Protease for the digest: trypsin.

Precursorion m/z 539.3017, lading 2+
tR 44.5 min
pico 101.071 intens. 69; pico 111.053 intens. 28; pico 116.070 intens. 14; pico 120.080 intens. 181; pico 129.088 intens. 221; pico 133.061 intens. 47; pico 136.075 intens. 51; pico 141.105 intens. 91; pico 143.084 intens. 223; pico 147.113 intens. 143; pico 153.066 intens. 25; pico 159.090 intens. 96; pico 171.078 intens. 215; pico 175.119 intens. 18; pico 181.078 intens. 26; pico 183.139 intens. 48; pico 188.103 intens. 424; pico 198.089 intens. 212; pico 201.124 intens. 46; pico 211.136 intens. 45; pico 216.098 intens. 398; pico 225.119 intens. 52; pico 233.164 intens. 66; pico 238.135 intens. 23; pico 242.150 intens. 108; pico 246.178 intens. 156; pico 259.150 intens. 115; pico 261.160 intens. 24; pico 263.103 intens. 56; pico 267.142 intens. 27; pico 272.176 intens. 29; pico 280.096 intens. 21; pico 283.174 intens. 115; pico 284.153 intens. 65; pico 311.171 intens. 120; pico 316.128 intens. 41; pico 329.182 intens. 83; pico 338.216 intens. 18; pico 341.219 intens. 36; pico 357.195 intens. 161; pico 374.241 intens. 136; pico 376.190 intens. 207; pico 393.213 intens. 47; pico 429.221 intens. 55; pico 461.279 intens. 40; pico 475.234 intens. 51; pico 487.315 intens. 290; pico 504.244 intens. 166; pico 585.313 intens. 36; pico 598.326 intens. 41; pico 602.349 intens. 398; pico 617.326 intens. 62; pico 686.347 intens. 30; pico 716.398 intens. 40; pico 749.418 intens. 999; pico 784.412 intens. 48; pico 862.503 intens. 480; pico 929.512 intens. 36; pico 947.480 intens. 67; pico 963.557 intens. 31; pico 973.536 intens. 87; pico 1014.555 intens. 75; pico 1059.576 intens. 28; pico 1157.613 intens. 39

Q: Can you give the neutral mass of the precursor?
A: A neutral mass of 1076.589 Da follows from (m/z − 1.00728) × 2.

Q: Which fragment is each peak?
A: y1 +K (147.113); y2 +V (246.178); y3 +Q (374.241); y5 +DI (602.349); y6 +F (749.418); y7 +L (862.503); y8 +T (963.557); b2 +NT (216.098); b3 +L (329.182); b2-H2O (198.089); b3-H2O (311.171); b6-H2O (686.347); a2 (188.103); int. LF-CO (233.164); int. IQ (242.150); int. LF (261.160); int. FD (263.103); int. IQV (341.219); int. FDIQ (504.244); Q immonium (101.071); F immonium (120.080)

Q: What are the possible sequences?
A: NTLFDIQVK (confidence 99%)

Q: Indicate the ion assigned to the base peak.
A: mz=749.418; ion=y6; description=the last 6 residues (FDIQVK), charge 1+

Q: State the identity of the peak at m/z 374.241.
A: Ion: y3. m/z: 374.241. Corresponds to the last 3 residues (QVK), charge 1+.